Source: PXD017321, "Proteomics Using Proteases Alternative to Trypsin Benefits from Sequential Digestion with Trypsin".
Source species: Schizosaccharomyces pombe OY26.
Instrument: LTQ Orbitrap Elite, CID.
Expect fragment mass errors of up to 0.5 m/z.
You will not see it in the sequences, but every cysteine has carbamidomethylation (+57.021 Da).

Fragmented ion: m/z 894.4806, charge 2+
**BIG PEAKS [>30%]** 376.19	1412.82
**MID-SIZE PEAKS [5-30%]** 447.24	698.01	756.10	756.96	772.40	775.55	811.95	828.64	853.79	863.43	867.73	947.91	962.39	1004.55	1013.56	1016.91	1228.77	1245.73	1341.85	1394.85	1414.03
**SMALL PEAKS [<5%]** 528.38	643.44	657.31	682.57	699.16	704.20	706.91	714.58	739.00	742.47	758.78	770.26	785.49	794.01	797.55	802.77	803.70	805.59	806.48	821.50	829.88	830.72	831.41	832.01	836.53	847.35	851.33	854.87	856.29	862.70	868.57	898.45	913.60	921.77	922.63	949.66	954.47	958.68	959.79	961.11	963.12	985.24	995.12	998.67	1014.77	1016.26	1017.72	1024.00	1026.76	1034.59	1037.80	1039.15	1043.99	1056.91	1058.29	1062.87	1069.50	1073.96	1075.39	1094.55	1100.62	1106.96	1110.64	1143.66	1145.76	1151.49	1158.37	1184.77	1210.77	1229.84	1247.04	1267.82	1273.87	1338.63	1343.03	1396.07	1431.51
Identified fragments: 376.19 y3+, 447.24 y4+, 775.55 y7+, 1145.76 y10+, 643.44 b6+, 772.40 b7+, 1013.56 b9+, 1100.62 b10+, 1228.77 b11+, 1341.85 b12+, 1412.82 b13+, 811.95 b15++, 998.67 y9-H2O+, 1210.77 b11-H2O+, 1394.85 b13-H2O+, 1229.84 b11+ iso1, 1343.03 b12+ iso1
Suggested sequence: DLKSAQELQSQLAPLF
P(correct): 0.99
Monoisotopic mass: 1786.9465 Da | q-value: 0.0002 | Source protein: Glucose-6-phosphate 1-dehydrogenase (zwf1, O00091)